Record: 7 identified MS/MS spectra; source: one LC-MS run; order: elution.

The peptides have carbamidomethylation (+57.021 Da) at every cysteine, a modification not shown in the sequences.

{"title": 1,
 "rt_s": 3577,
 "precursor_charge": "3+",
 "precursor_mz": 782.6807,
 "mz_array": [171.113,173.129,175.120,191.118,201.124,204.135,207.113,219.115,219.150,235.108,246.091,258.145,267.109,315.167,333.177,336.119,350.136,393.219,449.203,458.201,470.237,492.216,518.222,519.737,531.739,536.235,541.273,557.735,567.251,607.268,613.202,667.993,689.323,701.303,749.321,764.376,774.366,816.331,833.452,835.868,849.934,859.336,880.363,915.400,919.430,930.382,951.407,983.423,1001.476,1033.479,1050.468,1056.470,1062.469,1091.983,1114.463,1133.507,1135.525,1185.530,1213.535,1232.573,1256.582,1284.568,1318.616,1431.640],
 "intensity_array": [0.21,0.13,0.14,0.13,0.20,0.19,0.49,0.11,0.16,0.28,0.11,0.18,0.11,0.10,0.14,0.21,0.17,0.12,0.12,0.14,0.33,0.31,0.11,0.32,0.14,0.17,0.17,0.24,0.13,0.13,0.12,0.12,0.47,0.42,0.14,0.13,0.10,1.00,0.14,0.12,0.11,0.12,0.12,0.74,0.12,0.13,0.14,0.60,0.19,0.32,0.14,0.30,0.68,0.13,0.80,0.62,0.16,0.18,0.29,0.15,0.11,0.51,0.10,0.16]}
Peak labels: 204.135 -> y2 +GK; 333.177 -> y3 +E; 470.237 -> y4 +H; 541.273 -> y5 +A; 701.303 -> y6 +C; 816.331 -> y7 +D; 915.400 -> y8 +V; 458.201 -> y8(2+); 1062.469 -> y9 +F; 531.739 -> y9(2+); 1133.507 -> y10 +A; 567.251 -> y10(2+); 1232.573 -> y11 +V; 1056.470 -> y18(2+); 1091.983 -> y19(2+) +A; 235.108 -> b2 +YA; 350.136 -> b3 +D; 983.423 -> b8; 492.216 -> b8(2+); 1114.463 -> b9 +M; 557.735 -> b9(2+); 1213.535 -> b10 +V; 607.268 -> b10(2+); 1284.568 -> b11 +A; 1431.640 -> b12 +F; 315.167 -> y3-H2O; 449.203 -> y8-H2O(2+); 930.382 -> b16-NH3(2+); 207.113 -> a2; 1185.530 -> a10; 1256.582 -> a11; 171.113 -> internal VA; 191.118 -> internal AF-CO; 219.115 -> internal AF; 267.109 -> internal HE
Peptide matches:
  YADAYRNEMVAFVDCAHEGK	99%
Mods: only the fixed ones
Neutral mass: 2345.020 Da

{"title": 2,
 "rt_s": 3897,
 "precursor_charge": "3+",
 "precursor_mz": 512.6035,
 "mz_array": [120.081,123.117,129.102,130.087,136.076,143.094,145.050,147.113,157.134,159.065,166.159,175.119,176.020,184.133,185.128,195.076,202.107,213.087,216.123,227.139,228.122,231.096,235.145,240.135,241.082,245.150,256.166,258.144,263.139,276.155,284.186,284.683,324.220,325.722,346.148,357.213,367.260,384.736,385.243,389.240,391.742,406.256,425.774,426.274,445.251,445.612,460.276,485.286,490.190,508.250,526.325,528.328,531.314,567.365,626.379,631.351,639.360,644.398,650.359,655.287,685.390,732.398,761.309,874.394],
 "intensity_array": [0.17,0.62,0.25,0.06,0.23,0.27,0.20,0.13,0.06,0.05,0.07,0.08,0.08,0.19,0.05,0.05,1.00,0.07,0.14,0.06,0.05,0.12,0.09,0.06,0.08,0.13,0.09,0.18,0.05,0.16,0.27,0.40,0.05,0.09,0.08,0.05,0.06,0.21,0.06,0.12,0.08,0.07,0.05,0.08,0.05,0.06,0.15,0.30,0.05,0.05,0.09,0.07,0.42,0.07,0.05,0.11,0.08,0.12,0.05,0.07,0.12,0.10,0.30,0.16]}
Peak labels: 147.113 -> y1 +K; 276.155 -> y2 +E; 389.240 -> y3 +I; 460.276 -> y4 +A; 531.314 -> y5 +A; 644.398 -> y6 +I; 639.360 -> y12(2+); 129.102 -> y1-H2O; 130.087 -> y1-NH3; 258.144 -> y2-H2O; 241.082 -> b2-H2O; 761.309 -> b7-H2O; 874.394 -> b8-H2O; 231.096 -> a2; 256.166 -> internal IAA; 357.213 -> internal KDI; 136.076 -> Y immonium
Peptide matches:
  EEGGYKDIIAAIEK	99%
Mods: none
Neutral mass: 1534.789 Da

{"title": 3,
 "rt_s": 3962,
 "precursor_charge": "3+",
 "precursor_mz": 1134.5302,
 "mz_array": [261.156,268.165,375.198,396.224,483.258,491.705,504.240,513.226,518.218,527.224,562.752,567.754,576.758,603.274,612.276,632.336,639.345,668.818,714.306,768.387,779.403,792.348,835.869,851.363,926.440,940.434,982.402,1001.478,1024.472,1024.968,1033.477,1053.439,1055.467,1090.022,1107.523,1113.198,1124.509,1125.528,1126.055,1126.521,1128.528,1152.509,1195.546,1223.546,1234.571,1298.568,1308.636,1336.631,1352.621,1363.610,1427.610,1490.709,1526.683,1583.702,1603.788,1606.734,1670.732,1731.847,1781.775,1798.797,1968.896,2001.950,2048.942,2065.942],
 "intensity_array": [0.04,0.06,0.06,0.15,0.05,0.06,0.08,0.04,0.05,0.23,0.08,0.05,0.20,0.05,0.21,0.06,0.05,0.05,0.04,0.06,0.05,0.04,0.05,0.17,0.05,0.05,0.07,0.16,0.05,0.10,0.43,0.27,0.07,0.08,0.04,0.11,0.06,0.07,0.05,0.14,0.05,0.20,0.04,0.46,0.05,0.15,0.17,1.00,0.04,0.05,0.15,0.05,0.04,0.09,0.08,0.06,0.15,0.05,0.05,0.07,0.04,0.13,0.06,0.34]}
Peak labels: 261.156 -> y2 +NK; 375.198 -> y3 +N; 504.240 -> y4 +E; 632.336 -> y5 +K; 779.403 -> y6 +F; 926.440 -> y7 +M(ox); 1126.521 -> y9 +AE; 1298.568 -> y11 +GD; 1427.610 -> y12 +E; 714.306 -> y12(2+); 1526.683 -> y13 +V; 1583.702 -> y14 +G; 792.348 -> y14(2+); 1670.732 -> y15 +S; 835.869 -> y15(2+); 1798.797 -> y16 +Q; 1968.896 -> y18 +GL; 2065.942 -> y19 +P; 1033.477 -> y19(2+); 1090.022 -> y20(2+) +L; 1125.528 -> y21(2+) +A; 851.363 -> b9; 982.402 -> b10 +M; 491.705 -> b10(2+); 1053.439 -> b11 +A; 527.224 -> b11(2+); 1152.509 -> b12 +V; 576.758 -> b12(2+); 1223.546 -> b13 +A; 612.276 -> b13(2+); 1336.631 -> b14 +L; 668.818 -> b14(2+); 1490.709 -> b16 +PG; 1603.788 -> b17 +L; 1731.847 -> b18 +Q; 1234.571 -> y11-CH4SO; 1363.610 -> y12-CH4SO; 1606.734 -> y15-CH4SO; 1781.775 -> y16-NH3; 2001.950 -> y19-CH4SO; 1001.478 -> y19-CH4SO(2+); 1024.472 -> y19-H2O(2+); 1024.968 -> y19-NH3(2+); 518.218 -> b11-H2O(2+); 567.754 -> b12-H2O(2+); 603.274 -> b13-H2O(2+); 1124.509 -> a12; 1195.546 -> a13; 1308.636 -> a14; 1113.198 -> precursor-CH4SO(3+); 1128.528 -> precursor-H2O(3+); 268.165 -> internal LPG; 396.224 -> internal PGLQ; 483.258 -> internal PGLQS
Peptide matches:
  GRGGSTGYDMAVALPGLQSGVEGDAEM(ox)FKENNK	99%
Mods: oxidation on M27
Neutral mass: 3400.569 Da

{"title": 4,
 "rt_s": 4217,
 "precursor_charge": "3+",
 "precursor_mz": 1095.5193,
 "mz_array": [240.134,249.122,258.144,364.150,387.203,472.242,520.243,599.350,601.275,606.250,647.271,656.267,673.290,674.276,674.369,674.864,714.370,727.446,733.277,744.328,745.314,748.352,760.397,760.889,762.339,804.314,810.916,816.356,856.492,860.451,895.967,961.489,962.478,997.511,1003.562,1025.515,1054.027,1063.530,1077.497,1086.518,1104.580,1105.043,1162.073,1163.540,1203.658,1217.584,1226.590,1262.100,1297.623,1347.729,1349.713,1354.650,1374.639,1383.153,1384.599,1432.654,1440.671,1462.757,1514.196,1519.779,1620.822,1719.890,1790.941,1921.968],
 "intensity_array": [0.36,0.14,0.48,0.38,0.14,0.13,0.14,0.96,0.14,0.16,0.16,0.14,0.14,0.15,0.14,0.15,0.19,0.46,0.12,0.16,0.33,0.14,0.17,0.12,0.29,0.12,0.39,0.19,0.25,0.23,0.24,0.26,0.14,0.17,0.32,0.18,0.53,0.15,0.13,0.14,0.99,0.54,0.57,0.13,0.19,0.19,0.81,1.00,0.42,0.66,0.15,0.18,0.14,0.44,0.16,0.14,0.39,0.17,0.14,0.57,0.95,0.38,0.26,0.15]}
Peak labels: 599.350 -> y5; 727.446 -> y6 +K; 856.492 -> y7 +E; 1003.562 -> y8 +F; 1203.658 -> y10 +VT; 1347.729 -> y12 +GS; 674.369 -> y12(2+); 1462.757 -> y13 +D; 1519.779 -> y14 +G; 760.397 -> y14(2+); 1620.822 -> y15 +T; 810.916 -> y15(2+); 1719.890 -> y16 +V; 860.451 -> y16(2+); 1790.941 -> y17 +A; 895.967 -> y17(2+); 1921.968 -> y18 +M; 961.489 -> y18(2+); 1025.515 -> y20(2+) +GA; 1054.027 -> y21(2+) +G; 1162.073 -> y23(2+) +DT; 1226.590 -> y24(2+) +E; 1262.100 -> y25(2+) +A; 1297.623 -> y26(2+) +A; 1354.650 -> y27(2+) +N; 1383.153 -> y28(2+) +G; 1440.671 -> y29(2+) +D; 1514.196 -> y30(2+) +F; 258.144 -> b3 +GVT; 520.243 -> b5 +FD; 762.339 -> b8 +GNA; 1217.584 -> y24-H2O(2+); 1374.639 -> y28-NH3(2+); 240.134 -> b3-H2O; 387.203 -> b4-H2O; 673.290 -> b7-H2O; 674.276 -> b7-NH3; 744.328 -> b8-H2O; 745.314 -> b8-NH3; 816.356 -> b9-NH3; 249.122 -> internal TF; 364.150 -> internal TFD
Peptide matches:
  GVTFDGNAAEDTGGAMAVTGDGSVTFEKPEVVR	99%
Mods: none
Neutral mass: 3283.536 Da

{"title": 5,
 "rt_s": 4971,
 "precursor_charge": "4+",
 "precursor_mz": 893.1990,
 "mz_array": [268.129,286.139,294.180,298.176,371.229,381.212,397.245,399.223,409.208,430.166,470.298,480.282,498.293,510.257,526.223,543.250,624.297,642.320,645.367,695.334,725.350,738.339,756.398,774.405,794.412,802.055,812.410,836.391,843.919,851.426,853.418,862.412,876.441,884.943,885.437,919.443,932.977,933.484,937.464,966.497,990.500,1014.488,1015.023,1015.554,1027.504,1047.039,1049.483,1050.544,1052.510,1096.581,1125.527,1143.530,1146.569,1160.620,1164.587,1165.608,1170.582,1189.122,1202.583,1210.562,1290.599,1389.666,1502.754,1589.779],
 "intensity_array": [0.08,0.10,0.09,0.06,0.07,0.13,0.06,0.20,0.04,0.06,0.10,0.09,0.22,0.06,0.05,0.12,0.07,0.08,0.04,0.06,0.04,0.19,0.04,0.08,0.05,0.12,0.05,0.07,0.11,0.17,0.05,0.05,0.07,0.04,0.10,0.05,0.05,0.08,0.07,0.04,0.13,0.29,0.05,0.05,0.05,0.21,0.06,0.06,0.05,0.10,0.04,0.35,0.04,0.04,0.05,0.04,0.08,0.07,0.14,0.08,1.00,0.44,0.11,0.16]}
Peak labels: 695.334 -> y6; 794.412 -> y7 +V; 1210.562 -> y11; 812.410 -> y15(2+); 876.441 -> y16(2+) +Q; 932.977 -> y17(2+) +I; 990.500 -> y18(2+) +D; 1047.039 -> y19(2+) +I; 1096.581 -> y20(2+) +V; 1160.620 -> y21(2+) +Q; 1189.122 -> y22(2+) +G; 430.166 -> b4; 543.250 -> b5 +I; 642.320 -> b6 +V; 526.223 -> b5-NH3; 725.350 -> b7-H2O; 933.484 -> y17(2+)+i
Peptide matches:
  SNNNIVTSSFEGQVIDIQTLAKGETEVTM(ox)VNSK	90%
Mods: oxidation on M29
Neutral mass: 3568.767 Da

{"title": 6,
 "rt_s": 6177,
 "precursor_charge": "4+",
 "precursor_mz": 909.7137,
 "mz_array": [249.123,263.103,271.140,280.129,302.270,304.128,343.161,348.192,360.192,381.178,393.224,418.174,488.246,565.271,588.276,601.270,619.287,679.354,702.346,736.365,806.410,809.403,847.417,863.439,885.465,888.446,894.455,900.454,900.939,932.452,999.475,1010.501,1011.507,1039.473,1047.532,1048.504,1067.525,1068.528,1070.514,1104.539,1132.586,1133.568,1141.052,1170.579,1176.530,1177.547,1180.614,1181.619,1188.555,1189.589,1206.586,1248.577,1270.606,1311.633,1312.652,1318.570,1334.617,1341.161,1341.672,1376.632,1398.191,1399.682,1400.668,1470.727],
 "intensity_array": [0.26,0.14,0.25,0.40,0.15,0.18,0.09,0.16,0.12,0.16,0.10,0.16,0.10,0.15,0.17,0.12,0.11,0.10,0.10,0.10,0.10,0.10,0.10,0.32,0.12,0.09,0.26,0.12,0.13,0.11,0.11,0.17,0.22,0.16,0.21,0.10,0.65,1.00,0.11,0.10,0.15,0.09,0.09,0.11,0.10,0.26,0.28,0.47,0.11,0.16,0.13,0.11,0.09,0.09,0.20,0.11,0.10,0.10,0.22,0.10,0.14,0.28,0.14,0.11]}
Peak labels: 280.129 -> y2 +FN; 381.178 -> y3 +T; 601.270 -> y5 +GY; 1070.514 -> y10; 271.140 -> b3 +AAQ; 418.174 -> b4 +M(ox); 588.276 -> b6 +GI; 1341.161 -> b24(2+); 894.455 -> b24(3+); 263.103 -> y2-NH3; 1341.672 -> b24(2+)+i
Peptide matches:
  AAQM(ox)GILALMVHEELNNKPYVINDLLGAGYTFN	85%
Mods: oxidation on M4
Neutral mass: 3634.826 Da

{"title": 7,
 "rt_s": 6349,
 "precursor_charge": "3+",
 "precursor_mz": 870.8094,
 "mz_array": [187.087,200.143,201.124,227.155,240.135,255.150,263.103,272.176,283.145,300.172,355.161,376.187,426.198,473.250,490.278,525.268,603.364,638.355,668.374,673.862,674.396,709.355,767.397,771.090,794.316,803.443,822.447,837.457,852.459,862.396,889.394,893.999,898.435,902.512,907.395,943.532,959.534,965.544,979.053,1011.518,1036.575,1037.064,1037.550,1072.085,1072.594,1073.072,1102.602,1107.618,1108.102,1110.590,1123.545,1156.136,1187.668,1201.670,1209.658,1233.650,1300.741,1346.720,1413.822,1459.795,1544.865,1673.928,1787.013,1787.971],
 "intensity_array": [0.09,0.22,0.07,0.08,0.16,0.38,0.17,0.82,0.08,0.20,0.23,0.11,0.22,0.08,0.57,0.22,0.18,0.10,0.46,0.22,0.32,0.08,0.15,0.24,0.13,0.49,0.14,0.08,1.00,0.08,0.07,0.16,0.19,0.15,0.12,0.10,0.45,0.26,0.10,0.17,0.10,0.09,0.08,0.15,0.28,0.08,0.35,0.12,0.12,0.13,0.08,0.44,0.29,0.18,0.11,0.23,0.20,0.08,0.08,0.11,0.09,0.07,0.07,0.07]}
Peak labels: 668.374 -> y6; 852.459 -> y8 +PS; 965.544 -> y9 +L; 1102.602 -> y10 +H; 1201.670 -> y11 +V; 1300.741 -> y12 +V; 1413.822 -> y13 +I; 1544.865 -> y14 +M; 837.457 -> y15(2+) +E; 893.999 -> y16(2+) +L; 943.532 -> y17(2+) +V; 979.053 -> y18(2+) +A; 1036.575 -> y19(2+) +D; 1072.085 -> y20(2+) +A; 1156.136 -> y22(2+) +PA; 771.090 -> y22(3+); 300.172 -> b2 +WL; 272.176 -> a2; 240.135 -> internal PAA; 355.161 -> internal PAAD; 426.198 -> internal PAADA; 525.268 -> internal PAADAV; 1072.594 -> y20(2+)+i
Peptide matches:
  WLPAADAVLEMIVVHLPSPPQAQK	99%
Mods: none
Neutral mass: 2609.406 Da
Likely co-fragmented peptide: FDTTEEAISELSTDLGVEALPAFR/3 at m/z 871.10, with 263.103 -> b2; 490.278 -> y4; 603.364 -> y5; 674.396 -> y6; 803.443 -> y7; 902.512 -> y8; 959.534 -> y9

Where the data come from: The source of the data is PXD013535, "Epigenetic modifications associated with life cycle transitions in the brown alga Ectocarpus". Species sampled: Ectocarpus siliculosus. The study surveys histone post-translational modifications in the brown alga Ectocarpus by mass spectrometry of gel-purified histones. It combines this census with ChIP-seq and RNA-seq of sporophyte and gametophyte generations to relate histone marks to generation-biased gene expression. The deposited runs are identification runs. Sample details: strain: Ec32; material: histones from isolated nuclei; extract: acid-extracted histones, SDS-PAGE gel band, protease digest. Protease used: trypsin. MS instrument: Q Exactive HF-X | fragmentation: HCD.